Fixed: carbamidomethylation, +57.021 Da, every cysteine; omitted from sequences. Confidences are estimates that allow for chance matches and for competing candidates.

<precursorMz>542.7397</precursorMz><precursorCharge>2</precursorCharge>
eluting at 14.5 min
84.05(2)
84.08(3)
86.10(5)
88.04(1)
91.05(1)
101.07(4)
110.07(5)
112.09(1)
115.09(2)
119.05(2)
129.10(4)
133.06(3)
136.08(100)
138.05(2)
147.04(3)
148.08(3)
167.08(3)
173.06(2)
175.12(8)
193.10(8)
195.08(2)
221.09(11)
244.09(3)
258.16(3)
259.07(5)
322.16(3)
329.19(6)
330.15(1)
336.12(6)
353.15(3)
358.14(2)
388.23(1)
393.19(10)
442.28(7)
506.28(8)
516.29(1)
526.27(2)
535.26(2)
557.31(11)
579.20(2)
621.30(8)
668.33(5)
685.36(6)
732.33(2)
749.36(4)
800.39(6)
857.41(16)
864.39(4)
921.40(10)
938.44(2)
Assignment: YGDQDLAM[Oxidation]R, 99%
Elemental formula: C44H69N13O17S | Calculated monoisotopic mass: 1083.4655 Da | Backbone bonds with an ion: 8 of 8 | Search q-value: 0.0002 | From protein: Soluble lytic murein transglycosylase SdpA (sdpA, A0A0H3C7P1) | Protein positions: 488-496 | Observed mass: 1083.465 Da | Specificity: one end was not made by the enzyme | Order taken from the database: none
Assigned peaks: {"175.12": "y(1)", "322.16": "y(2)", "393.19": "y(3)", "506.28": "y(4)", "621.30": "y(5)", "749.36": "y(6)", "864.39": "y(7)", "921.40": "y(8)", "221.09": "b(2)", "336.12": "b(3)", "579.20": "b(5)", "258.16": "y(2)-CH4SO", "329.19": "y(3)-CH4SO", "442.28": "y(4)-CH4SO", "557.31": "y(5)-CH4SO", "685.36": "y(6)-CH4SO", "732.33": "y(6)-NH3", "800.39": "y(7)-CH4SO", "857.41": "y(8)-CH4SO", "193.10": "a(2)", "173.06": "int. GD", "244.09": "int. DQ", "84.05": "immonium Q-NH3", "86.10": "immonium L/I", "88.04": "immonium D", "101.07": "immonium Q", "112.09": "immonium R-NH3", "136.08": "immonium Y"}

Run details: Sample: Caulobacter vibrioides. Recorded for this sample: strain: NA1000 derivative; material: cells; extract: anti-FLAG co-immunoprecipitation after formaldehyde crosslinking. Enzyme: trypsin. Fragmentation: HCD; instrument: Q Exactive Plus.